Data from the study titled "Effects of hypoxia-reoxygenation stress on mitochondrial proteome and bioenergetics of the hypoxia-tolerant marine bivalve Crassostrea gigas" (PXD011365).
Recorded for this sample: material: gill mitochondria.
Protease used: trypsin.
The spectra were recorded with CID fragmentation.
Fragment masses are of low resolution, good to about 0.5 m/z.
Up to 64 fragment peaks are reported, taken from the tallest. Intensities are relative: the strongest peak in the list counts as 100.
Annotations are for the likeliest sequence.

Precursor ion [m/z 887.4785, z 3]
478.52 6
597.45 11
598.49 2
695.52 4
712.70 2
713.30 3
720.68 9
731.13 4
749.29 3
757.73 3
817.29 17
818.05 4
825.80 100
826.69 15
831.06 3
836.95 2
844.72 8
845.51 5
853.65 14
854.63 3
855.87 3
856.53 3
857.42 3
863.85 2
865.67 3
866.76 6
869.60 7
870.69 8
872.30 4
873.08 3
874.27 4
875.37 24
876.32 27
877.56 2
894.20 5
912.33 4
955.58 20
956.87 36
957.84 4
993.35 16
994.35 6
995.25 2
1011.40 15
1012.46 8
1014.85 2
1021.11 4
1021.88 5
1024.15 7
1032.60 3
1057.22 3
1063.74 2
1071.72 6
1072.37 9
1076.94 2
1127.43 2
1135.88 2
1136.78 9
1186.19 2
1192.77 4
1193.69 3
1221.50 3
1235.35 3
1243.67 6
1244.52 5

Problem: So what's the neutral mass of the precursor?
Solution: Neutral mass = 3 × (m/z − 1.00728) = 2659.414 Da.

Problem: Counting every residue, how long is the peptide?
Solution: Residues: 22.

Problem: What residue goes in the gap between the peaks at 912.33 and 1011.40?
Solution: Here the gap is 99.07, a match for valine (V) with its residue mass of 99.07.

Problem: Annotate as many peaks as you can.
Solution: 597.45: y5, 598.49: y5 iso1, 720.68: y12++, 749.29: b6, 825.80: y14++, 844.72: y21+++ or b14-H2O++, 853.65: b14++, 875.37: y15++, 912.33: b7, 955.58: y8, 956.87: y16++, 993.35: b8-H2O, 994.35: b8-H2O iso1, 1011.40: b8, 1012.46: b8 iso1, 1021.11: y17++, 1032.60: b17++, 1071.72: y18++, 1192.77: y20++, 1221.50: b10, 1243.67: b21++

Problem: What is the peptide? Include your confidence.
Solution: EFIETEYVPIKQNNPNFPVLIR
Confidence: very high
Alternatives: none

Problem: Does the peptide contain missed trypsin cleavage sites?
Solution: Cleavage was missed after K11, for a total of 1.

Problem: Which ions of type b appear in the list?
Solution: b6, b7, b8, b10, b14, b17 and b21.